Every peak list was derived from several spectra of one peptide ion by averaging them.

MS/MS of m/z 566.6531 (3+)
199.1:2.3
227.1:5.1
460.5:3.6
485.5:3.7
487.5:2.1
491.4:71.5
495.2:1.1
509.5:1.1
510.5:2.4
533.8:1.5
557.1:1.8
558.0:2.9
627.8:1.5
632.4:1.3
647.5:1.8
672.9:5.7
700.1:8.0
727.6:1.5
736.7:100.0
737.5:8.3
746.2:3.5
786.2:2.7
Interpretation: LLPMLIHTFWIDAK
Posterior probability: 90%
Other possibilities: none
Modifications: none
Molecular formula: C83H128N18O18S
Calculated mass: 1696.9375 Da
Matched intensity: 78%
Bonds covered: 2 of 13
Fragment annotation: a2 199.1, b2 227.1, b8++ 460.5, y12+++ 491.4, y12++ 736.7

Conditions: Sample source (organism): Rattus norvegicus. Peptide fragmentation: CID. Fragments were measured at unit resolution, so match them within 0.5 m/z.